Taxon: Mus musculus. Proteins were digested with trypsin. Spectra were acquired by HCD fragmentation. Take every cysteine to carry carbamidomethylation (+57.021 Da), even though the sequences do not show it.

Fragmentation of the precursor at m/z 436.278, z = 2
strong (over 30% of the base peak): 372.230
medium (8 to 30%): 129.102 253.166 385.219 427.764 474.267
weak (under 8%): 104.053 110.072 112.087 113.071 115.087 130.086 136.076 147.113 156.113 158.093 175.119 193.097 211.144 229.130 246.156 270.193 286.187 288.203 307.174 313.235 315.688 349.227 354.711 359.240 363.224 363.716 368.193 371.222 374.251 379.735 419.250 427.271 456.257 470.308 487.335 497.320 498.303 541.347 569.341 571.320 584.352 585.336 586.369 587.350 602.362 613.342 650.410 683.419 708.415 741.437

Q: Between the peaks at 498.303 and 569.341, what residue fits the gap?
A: The gap equals 71.038 and corresponds to alanine (A), which has a residue mass of 71.037.

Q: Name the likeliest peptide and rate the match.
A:
  LRDIARK (0.95)

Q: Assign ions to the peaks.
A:
112.087	immonium R-NH3
129.102	y1-H2O
130.086	y1-NH3
147.113	y1
253.166	b2-NH3
270.193	b2
286.187	y2-NH3
354.711	b6-NH3^2+
363.224	b6^2+
368.193	b3-NH3
371.222	y6-NH3^2+
374.251	y3
379.735	y6^2+
385.219	b3
427.271	precursor-H2O^2+
427.764	precursor-NH3^2+
456.257	RDIA internal
470.308	y4-NH3
487.335	y4
498.303	b4
541.347	a5
569.341	b5
584.352	y5-H2O
585.336	y5-NH3
602.362	y5
708.415	b6-NH3
741.437	y6-NH3

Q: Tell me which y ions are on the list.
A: y1, y3, y4, y5 and y6.

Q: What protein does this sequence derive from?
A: 4-aminobutyrate aminotransferase, mitochondrial (Abat, P61922), residues 312 to 318; the same sequence is also encoded elsewhere (other genes: 1).